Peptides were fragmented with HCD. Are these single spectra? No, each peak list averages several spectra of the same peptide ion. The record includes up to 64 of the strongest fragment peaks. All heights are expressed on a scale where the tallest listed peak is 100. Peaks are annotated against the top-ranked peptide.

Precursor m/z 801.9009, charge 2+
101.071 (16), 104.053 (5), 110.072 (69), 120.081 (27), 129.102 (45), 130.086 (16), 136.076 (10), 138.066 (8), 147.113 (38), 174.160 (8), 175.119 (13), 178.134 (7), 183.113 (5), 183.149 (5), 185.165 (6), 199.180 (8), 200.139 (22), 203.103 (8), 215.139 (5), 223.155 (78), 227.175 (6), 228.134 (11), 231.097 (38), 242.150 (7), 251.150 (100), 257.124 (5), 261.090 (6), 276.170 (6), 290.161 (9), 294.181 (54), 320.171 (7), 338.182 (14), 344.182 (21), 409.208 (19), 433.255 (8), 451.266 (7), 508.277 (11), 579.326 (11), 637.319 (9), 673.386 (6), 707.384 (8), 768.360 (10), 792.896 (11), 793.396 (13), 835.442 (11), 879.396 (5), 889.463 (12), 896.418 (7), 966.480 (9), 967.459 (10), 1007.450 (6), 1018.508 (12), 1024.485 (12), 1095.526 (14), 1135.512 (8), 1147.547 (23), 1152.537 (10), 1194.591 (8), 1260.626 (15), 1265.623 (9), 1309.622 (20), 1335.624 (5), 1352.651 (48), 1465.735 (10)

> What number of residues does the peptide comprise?
It contains 13 residues.

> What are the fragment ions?
  147.113 y1
  294.181 y2
  409.208 y3
  508.277 y4
  637.319 y5
  768.360 y6
  896.418 y7
  1024.485 y8
  1152.537 y9
  1265.623 y10
  1352.651 y11
  1465.735 y12
  251.150 b2
  338.182 b3
  451.266 b4
  579.326 b5
  707.384 b6
  835.442 b7
  966.480 b8
  1095.526 b9
  1194.591 b10
  1309.622 b11
  129.102 y1-H2O
  130.086 y1-NH3
  276.170 y2-H2O
  879.396 y7-NH3
  1007.450 y8-NH3
  1135.512 y9-NH3
  1335.624 y11-NH3
  320.171 b3-H2O
  433.255 b4-H2O
  223.155 a2
  792.896 p-H2O++
  242.150 int. IQ
  257.124 int. QQ
  261.090 int. ME
  101.071 Imm-Q
  104.053 Imm-M
  110.072 Imm-H
  120.081 Imm-F
  793.396 p-H2O++ iso1

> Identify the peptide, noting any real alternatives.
{"HLSIQQQMEVDFK": "99%"}

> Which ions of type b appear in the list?
b2, b3, b4, b5, b6, b7, b8, b9, b10 and b11.

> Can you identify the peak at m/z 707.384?
Identity of m/z 707.384: b6 - the first 6 residues (HLSIQQ), charge 1+.

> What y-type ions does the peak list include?
y1, y2, y3, y4, y5, y6, y7, y8, y9, y10, y11 and y12.